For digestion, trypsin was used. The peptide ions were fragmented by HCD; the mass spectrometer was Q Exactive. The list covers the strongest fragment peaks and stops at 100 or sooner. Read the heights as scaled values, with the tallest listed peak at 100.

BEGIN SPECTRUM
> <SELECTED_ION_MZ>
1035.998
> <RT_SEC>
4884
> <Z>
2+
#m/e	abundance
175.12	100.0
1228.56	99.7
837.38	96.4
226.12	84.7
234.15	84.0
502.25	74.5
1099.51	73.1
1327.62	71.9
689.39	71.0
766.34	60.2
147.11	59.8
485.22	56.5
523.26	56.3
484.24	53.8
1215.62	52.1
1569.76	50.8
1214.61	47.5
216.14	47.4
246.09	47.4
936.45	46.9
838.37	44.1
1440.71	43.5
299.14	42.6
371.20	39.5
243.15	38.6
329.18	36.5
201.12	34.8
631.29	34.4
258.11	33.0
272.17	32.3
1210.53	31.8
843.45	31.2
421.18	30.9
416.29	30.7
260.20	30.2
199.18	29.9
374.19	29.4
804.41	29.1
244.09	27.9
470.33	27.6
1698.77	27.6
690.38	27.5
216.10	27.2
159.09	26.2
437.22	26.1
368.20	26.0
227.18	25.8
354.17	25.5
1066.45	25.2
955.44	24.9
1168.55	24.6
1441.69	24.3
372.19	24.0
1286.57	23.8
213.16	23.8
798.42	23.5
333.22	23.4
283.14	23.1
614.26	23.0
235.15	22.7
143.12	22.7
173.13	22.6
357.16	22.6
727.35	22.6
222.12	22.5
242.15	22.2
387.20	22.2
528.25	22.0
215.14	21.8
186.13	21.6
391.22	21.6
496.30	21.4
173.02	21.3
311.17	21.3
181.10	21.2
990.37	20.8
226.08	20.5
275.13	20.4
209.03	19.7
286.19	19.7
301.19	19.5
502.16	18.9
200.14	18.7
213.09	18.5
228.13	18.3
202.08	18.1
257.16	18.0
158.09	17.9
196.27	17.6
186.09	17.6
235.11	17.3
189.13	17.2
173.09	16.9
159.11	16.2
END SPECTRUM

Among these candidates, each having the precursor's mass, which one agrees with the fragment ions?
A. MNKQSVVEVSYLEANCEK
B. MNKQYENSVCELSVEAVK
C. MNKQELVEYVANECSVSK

The answer is C.

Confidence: 0.99
Ions assigned:
147.11  y1
234.15  y2
333.22  y3
523.26  y5
766.34  y7
837.38  y8
936.45  y9
1099.51  y10
1228.56  y11
1327.62  y12
1440.71  y13
1569.76  y14
246.09  b2
374.19  b3
502.25  b4
631.29  b5
843.45  b7
216.14  y2-H2O
1210.53  y11-H2O
357.16  b3-NH3
484.24  b4-H2O
485.22  b4-NH3
614.26  b5-NH3
727.35  b6-NH3
955.44  b8-NH3
371.20  int(QEL)